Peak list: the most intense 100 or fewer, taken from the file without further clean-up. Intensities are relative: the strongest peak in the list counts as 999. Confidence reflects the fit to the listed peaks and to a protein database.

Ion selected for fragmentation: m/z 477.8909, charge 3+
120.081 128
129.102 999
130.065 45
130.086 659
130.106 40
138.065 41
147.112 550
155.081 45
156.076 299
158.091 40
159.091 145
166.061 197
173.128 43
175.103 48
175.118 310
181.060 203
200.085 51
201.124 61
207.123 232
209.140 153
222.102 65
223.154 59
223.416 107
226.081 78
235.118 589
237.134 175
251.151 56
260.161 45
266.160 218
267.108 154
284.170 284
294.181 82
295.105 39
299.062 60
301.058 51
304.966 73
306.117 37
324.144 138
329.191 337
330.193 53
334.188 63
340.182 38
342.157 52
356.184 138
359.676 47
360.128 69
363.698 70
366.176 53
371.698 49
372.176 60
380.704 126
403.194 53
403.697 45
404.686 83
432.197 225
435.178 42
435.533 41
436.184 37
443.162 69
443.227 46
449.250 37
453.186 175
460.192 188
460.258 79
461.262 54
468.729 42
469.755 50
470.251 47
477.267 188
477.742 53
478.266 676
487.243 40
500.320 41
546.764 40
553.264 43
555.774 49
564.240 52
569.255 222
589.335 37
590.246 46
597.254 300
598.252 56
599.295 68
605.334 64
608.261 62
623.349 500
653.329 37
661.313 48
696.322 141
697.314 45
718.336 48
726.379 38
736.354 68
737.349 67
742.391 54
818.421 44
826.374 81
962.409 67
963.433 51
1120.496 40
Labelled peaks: y(1) 147.11, y(2) 284.17, y(4) 599.30, y(5) 736.35, b(2) 226.08, b(4) 460.19, b(5) 597.25, b(6) 696.32, b(8) 962.41, y(1)-H2O 129.10, y(1)-NH3 130.09, y(2)-H2O 266.16, y(5)-H2O 718.34, y(5)-H2O 2+ 359.68, y(8)-NH3 2+ 546.76, b(4)-NH3 443.16, a(4) 432.20, a(5) 569.26, int VHE 366.18, int PHH 372.18, int HEW-H2O 435.18, int HEW 453.19, int HEWH 590.25, int PHHVHE 737.35, imm W 159.09, y(1)-H2O iso1 130.11, b(5) iso1 598.25
Match: [-17.0265]-QNPHHVHEWHK - almost certain
PTMs: cyclisation to pyroglutamate on the N-terminus; Molecular formula: C65H86N22O16; Precursor mass error: -5.8 ppm; Bond coverage: 8 of 10; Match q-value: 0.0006; Protein's organism: Mus musculus; Neutral mass: 1430.651 Da

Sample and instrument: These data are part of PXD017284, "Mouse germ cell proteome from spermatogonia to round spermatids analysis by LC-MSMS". Sample origin: Mus musculus. Sample conditions: material: male germ cells; fraction: fraction 2. Digest: trypsin. Instrument: Q Exactive HF; fragmentation: HCD.